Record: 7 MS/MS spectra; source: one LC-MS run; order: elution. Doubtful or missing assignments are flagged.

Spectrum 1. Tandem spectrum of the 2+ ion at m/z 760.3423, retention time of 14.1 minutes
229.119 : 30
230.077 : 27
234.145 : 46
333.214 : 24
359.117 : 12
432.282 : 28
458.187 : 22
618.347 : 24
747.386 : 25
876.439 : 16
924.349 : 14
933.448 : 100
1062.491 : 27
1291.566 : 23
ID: LDNDEE(cam)EGEVVSK (prob. 40%) or LDNDE(cam)EEGEVVSK (prob. 30%)
Annotation, taking the likeliest candidate: 234.15: y2+ | 333.21: y3+ | 432.28: y4+ | 618.35: y6+ | 747.39: y7+ | 933.45: y8+ | 1062.49: y9+ | 1291.57: y11+ | 229.12: b2+ | 458.19: b4+ | 230.08: internal-DN | 359.12: internal-NDE

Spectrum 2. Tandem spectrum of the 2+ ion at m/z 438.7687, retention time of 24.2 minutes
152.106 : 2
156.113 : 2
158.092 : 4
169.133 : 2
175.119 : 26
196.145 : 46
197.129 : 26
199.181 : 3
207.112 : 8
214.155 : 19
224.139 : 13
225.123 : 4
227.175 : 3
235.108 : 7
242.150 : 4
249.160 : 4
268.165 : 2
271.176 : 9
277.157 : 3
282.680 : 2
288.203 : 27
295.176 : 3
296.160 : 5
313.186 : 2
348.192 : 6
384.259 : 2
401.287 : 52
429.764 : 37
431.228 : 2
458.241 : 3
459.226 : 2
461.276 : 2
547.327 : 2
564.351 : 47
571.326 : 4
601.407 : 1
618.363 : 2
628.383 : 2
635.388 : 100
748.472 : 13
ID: no confident match

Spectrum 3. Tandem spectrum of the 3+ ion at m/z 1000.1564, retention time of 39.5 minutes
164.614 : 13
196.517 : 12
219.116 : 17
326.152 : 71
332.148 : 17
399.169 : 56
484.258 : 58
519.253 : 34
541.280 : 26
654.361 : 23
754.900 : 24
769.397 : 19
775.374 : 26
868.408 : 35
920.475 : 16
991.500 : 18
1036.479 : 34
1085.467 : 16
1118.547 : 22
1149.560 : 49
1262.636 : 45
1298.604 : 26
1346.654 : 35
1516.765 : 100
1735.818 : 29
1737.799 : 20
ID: NPTAHTALDDIIPC(cam)VDTATAQETLSQSK via the M+1 peak (prob. 60%)
Annotation: 920.48: y8+ | 991.50: y9+ | 1735.82: y16+ | 868.41: y16++ | 1036.48: b10+ | 1149.56: b11+ | 1262.64: b12+ | 775.37: y7-NH3+ | 484.26: internal-IIPC(cam)

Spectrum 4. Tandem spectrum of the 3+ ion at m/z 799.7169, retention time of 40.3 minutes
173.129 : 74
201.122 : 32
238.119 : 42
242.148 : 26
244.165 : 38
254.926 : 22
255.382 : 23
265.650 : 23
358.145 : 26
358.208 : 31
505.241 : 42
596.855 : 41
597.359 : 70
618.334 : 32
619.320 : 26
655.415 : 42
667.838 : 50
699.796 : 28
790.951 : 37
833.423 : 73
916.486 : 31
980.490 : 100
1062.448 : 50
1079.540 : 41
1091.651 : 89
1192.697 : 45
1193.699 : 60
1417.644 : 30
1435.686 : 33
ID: SLASDDSDGLTPSAVFSQIM(ox)NPK via the M+1 peak (prob. 90%)
Calculated mass: 2395.1213 Da; Bonds covered: 10 of 22
Annotation: 244.17: y2+ | 358.21: y3+ | 505.24: y4+ | 618.33: y5+ | 833.42: y7+ | 980.49: y8+ | 1079.54: y9+ | 619.32: y11++ | 667.84: y12++ | 201.12: b2+ | 1062.45: b11+ | 916.49: y8-CH4SO+ | 173.13: a2+ | 242.15: internal-QI

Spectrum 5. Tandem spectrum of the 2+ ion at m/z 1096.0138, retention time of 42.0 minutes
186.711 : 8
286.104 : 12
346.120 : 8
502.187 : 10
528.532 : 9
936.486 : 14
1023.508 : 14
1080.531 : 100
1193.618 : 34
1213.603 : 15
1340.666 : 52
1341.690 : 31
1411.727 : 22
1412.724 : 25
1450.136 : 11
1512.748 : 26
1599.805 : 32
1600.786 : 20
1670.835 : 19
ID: SSEESASTAFIGSFDLESAVR via the M+1 peak (prob. 90%)
Calculated mass: 2189.0124 Da; Bonds covered: 9 of 20
Annotation: 936.49: y8+ | 1023.51: y9+ | 1080.53: y10+ | 1193.62: y11+ | 1340.67: y12+ | 1411.73: y13+ | 1512.75: y14+ | 1599.81: y15+ | 1670.84: y16+ | 286.10: b3-H2O+ | 502.19: b5-H2O+ | 1412.72: y13+ isotope

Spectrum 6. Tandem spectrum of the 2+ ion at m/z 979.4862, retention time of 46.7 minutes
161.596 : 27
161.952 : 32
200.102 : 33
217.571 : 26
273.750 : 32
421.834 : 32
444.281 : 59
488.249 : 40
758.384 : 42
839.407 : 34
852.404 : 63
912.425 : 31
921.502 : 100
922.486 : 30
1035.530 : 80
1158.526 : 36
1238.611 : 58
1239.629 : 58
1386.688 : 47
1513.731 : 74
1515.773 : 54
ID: AGAMIGAFGFLYAAQPTDR via the M+1 peak (prob. 90%)
Calculated mass: 1955.9564 Da; Bonds covered: 5 of 18
Annotation: 488.25: y4+ | 758.38: y7+ | 1238.61: y11+ | 1513.73: y14+ | 200.10: b3+

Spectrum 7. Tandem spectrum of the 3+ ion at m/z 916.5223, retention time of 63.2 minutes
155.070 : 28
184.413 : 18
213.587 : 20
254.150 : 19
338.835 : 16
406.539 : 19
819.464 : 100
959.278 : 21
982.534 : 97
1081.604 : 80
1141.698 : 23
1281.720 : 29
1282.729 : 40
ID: VILNNFDILAGPVVSLVYPLYASIR via the M+1 peak (prob. 55%)
Annotation: 819.46: y7+ | 982.53: y8+ | 1081.60: y9+ | 1281.72: y11+ | 254.15: internal-GPV | 1282.73: y11+ isotope

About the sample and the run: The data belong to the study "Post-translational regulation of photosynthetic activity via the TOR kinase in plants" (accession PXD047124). The material is from Nicotiana benthamiana. Sample details: material: leaf; treatment: biotin labelling; extract: streptavidin enrichment of biotinylated proteins. Digest: trypsin. Data were collected with HCD fragmentation on Q Exactive.